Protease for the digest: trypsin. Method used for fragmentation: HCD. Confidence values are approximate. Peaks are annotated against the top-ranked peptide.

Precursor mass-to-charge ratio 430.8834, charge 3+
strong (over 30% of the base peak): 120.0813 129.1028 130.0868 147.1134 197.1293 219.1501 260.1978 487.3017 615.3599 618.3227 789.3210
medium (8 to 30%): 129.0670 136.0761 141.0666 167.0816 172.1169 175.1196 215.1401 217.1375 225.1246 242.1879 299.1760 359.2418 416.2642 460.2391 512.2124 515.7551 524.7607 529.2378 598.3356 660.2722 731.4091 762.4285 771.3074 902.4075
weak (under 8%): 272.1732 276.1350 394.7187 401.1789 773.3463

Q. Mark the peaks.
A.
| m/z | ion |
|---|---|
| 147.1134 | y1 |
| 260.1978 | y2 |
| 394.7187 | y6^2+ |
| 460.2391 | y7^2+ |
| 524.7607 | y8^2+ |
| 129.1028 | y1-18 |
| 130.0868 | y1-17 |
| 242.1879 | y2-18 |
| 515.7551 | y8-18^2+ |
| 225.1246 | b2-18 |
| 215.1401 | a2 |
| 401.1789 | int RED |
| 529.2378 | int QRED |

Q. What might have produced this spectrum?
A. ELEMQREDLK
Match confidence: 0.99

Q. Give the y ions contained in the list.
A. y1, y2, y6, y7 and y8.

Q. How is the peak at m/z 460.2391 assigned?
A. Ion: y7^2+. m/z: 460.2391. Corresponds to the last 7 residues (MQREDLK), charge 2+.

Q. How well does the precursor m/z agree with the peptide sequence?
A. The calculated m/z is 430.8835, so the error is -0.1 ppm.